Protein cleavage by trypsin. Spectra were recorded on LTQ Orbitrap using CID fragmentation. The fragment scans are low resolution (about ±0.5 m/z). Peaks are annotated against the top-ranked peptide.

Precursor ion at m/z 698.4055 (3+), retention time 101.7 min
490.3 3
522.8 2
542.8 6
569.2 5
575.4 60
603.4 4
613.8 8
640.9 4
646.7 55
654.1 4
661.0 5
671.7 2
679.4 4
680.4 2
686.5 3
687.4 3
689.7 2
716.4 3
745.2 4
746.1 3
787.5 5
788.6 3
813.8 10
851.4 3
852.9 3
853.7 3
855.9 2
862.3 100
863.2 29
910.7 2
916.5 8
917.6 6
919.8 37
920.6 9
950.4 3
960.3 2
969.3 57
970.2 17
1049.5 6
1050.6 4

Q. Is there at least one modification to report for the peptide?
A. No modification to report.

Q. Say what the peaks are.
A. y4 = 490.3, y5 +L = 603.4, y6 +L = 716.4, y7 +A = 787.5, y8 +E = 916.5, y9^2 +K = 522.8, y14^2 = 813.8, y15^2 +P = 862.3, y15^3 = 575.4, y16^2 +D = 919.8, y17^2 +V = 969.3, y17^3 = 646.7, b8 = 851.4, b9 +V = 950.4, b10 +V = 1049.5, y16^3 or y11-NH3^2 = 613.8, y7+i = 788.6, b10+i = 1050.6

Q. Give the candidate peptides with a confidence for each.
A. {"GVVDPHFVVVKEALLETIK": 0.99}

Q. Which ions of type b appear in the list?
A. b8, b9 and b10.

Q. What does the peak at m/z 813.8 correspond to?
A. The ion at m/z 813.8 is y14^2, corresponding to the last 14 residues (HFVVVKEALLETIK), charge 2+.